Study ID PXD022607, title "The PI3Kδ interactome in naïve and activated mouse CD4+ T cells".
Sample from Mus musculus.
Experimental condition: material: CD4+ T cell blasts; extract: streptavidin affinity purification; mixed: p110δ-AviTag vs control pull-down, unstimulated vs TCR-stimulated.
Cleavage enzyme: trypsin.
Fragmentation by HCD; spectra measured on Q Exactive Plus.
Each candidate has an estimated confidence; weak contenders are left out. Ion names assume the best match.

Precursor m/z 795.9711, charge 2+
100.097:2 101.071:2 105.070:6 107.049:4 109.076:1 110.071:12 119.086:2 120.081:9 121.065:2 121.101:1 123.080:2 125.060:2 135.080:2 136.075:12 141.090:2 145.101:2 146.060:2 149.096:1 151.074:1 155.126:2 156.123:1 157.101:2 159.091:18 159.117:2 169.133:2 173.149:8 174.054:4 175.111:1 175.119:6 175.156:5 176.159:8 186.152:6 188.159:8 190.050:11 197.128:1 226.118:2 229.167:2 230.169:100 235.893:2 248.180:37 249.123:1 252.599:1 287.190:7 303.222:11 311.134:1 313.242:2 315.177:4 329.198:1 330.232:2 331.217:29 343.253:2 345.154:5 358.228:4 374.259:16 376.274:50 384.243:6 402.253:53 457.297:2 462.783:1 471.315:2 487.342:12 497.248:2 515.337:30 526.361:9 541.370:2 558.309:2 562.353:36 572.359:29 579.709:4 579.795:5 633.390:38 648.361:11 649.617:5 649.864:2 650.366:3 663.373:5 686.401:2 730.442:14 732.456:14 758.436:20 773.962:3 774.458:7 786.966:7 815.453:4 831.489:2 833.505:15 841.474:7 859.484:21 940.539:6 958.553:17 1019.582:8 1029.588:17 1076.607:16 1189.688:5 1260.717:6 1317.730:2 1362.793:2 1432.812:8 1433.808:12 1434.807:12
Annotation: 159.091 is immonium W; 230.169 is intact tag; 303.222 is a1; 331.217 is b1; 345.154 is internal GWT; 374.259 is a2; 376.274 is y1; 384.243 is b2-H2O; 402.253 is b2; 487.342 is a3; 515.337 is b3; 562.353 is y2; 572.359 is b4; 633.390 is y3; 730.442 is a5; 732.456 is y4; 758.436 is b5; 786.966 is precursor-H2O 2+; 831.489 is a6; 833.505 is y5; 841.474 is b6-H2O; 859.484 is b6; 940.539 is b7-H2O; 958.553 is b7; 1019.582 is y6; 1029.588 is b8; 1076.607 is y7; 1189.688 is y8; 1260.717 is y9
Suggested sequence: [+229.1629]-TALGWTVAWK[+229.1629] (99%)
Molecular formula: C71[13C]8H121N15[15N]2O17 | Source protein: Streptavidin (P22629) | Residues: 95-104 | Species: Streptomyces avidinii | Precursor neutral mass: 1589.928 Da | Order not shown by the fragments: none